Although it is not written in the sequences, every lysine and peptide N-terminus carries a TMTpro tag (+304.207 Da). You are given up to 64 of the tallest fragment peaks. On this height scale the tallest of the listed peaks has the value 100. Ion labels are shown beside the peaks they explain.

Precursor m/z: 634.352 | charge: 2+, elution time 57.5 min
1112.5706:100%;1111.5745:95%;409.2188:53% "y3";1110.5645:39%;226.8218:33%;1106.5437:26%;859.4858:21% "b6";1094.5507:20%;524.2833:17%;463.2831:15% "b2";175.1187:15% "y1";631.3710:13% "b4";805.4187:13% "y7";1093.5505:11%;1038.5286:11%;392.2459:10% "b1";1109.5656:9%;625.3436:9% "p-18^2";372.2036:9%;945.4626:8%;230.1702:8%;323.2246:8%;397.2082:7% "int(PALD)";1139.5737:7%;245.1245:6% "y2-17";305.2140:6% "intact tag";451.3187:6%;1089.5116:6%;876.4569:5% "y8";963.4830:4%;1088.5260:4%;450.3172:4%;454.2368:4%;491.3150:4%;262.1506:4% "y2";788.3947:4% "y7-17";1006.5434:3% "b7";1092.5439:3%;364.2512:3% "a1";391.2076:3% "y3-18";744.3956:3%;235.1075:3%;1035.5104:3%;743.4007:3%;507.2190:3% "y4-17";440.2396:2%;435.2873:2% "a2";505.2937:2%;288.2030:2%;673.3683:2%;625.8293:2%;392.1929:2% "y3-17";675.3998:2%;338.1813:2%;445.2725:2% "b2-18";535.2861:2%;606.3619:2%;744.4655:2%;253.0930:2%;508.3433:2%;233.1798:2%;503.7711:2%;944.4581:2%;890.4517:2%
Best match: SAPALDFSR
Match probability: 0.99
Could also be: none
Molecular formula: C50[13C]7H91N13[15N]2O17
Cleavages seen: 6 of 8
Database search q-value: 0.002
Neutral mass: 1266.689 Da
Termini: one end was not made by the enzyme
Order not fixed by the main ion series: P3-A4, L5-D6

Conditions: Proteins were subjected to digestion with trypsin. Note that the instrument was Orbitrap Fusion Lumos.